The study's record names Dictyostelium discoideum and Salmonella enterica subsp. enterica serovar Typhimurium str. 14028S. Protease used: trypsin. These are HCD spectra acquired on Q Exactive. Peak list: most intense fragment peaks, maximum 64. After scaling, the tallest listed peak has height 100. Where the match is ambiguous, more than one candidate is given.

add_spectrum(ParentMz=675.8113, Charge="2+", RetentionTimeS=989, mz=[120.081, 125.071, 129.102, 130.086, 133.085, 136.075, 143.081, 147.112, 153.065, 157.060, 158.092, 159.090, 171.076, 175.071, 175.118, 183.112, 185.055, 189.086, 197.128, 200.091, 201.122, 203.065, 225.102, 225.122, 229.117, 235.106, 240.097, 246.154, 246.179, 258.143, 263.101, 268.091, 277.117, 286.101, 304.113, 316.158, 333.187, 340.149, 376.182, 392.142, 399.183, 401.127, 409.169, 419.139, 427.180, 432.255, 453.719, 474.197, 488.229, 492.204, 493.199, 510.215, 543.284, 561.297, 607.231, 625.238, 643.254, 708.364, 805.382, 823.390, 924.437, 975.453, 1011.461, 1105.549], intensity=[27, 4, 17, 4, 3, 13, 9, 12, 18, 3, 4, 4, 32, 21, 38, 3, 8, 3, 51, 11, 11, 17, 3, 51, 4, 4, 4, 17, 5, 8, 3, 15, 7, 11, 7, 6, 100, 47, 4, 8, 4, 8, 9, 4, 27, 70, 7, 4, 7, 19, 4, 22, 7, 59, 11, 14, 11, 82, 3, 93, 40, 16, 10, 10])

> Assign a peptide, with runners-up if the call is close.
1. [Gln->pyro-Glu]-QLDSTDFEVSAR, confident, 99%

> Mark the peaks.
175.118: y(1) +R | 246.154: y(2) +A | 333.187: y(3) +S | 432.255: y(4) +V | 561.297: y(5) +E | 708.364: y(6) +F | 823.390: y(7) +D | 924.437: y(8) +T | 1011.461: y(9) +S | 225.122: b(2) +[Gln->pyro-Glu]-QL | 340.149: b(3) +D | 427.180: b(4) +S | 643.254: b(6) +TD | 158.092: y(1)-NH3 | 316.158: y(3)-NH3 | 543.284: y(5)-H2O | 805.382: y(7)-H2O | 453.719: y(8)-H2O++ | 409.169: b(4)-H2O | 510.215: b(5)-H2O | 625.238: b(6)-H2O | 197.128: a(2) | 399.183: a(4) | 171.076: int. ST-H2O | 175.071: int. DS-CO | 185.055: int. DS-H2O | 189.086: int. ST | 201.122: int. LD-CO | 203.065: int. DS | 229.117: int. LD | 235.106: int. DF-CO | 258.143: int. VSA | 263.101: int. DF | 277.117: int. FE | 286.101: int. DST-H2O | 304.113: int. DST | 376.182: int. FEV | 392.142: int. DFE | 419.139: int. DSTD | 120.081: imm F

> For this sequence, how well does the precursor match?
The calculated m/z comes out at 675.8122, for an error of -1.4 ppm.

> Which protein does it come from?
Eukaryotic translation initiation factor 3 subunit I (eif3I, Q54MT0, Dictyostelium discoideum), residues 85 to 96.

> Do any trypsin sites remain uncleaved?
Count: 0.